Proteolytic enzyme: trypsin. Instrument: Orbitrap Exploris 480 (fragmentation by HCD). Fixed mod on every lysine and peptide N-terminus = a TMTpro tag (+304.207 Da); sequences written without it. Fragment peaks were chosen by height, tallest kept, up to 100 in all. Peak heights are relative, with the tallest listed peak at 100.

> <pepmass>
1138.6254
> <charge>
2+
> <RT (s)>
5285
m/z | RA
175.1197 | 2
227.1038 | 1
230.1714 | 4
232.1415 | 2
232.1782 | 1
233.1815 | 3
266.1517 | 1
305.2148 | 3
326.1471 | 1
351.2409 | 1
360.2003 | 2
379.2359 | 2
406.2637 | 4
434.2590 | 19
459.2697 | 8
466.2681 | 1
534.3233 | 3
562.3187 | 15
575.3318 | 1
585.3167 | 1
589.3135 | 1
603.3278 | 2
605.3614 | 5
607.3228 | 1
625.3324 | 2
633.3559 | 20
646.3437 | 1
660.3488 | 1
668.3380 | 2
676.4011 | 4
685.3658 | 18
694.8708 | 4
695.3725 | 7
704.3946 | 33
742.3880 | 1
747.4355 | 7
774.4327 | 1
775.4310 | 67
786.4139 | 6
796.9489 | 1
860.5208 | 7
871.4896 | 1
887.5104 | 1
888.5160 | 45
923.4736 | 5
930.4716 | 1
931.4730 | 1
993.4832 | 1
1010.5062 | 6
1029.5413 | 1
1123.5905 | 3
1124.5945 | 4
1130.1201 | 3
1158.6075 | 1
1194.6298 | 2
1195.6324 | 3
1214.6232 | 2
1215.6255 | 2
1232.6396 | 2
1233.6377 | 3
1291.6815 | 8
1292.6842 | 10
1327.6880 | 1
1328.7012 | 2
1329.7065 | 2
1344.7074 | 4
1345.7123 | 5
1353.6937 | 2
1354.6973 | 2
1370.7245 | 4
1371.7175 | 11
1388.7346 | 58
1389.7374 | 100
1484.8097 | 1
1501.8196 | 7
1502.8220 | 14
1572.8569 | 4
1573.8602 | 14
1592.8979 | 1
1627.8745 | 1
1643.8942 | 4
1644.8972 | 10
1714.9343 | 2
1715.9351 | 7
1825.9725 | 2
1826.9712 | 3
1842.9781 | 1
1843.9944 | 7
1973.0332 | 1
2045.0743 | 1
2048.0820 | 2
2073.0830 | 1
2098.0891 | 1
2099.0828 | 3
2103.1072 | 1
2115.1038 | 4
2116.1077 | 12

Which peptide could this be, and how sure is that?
{"EQAAALPPALSHTPEVQGR": 0.99}

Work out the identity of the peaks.
b5 775.4310
y13 1388.7346
b6 888.5160
b4 704.3946
b3 633.3559
b1 434.2590
y6 685.3658
b2 562.3187
b13-H2O 1573.8602
y13-NH3 1371.7175
y12+i 1292.6842
y4 459.2697
y12 1291.6815
a6 860.5208
a5 747.4355
y14 1501.8196
y7 786.4139
y9 1010.5062
a3 605.3614
y8 923.4736
y15 1572.8569
a4 676.4011
y16 1643.8942
y13^2 694.8708
a1 406.2637
y13-H2O 1370.7245
y10+i 1124.5945
cleaved tag 305.2148
y11+i 1195.6324
parent-NH3^2 1130.1201
y18-NH3+i 1826.9712
y10 1123.5905
a2 534.3233
y11 1194.6298
y3 360.2003
internal-PPALSH 603.3278
y1 175.1197
internal-ALPP 379.2359
y2 232.1415
y6-NH3 668.3380
y17 1714.9343
y18-NH3 1825.9725
internal-SHT 326.1471
internal-PPALS 466.2681
internal-PPA 266.1517
internal-PE 227.1038
y12^2 646.3437
y18 1842.9781
y9-NH3 993.4832
b6-NH3 871.4896
internal-PALSHT 607.3228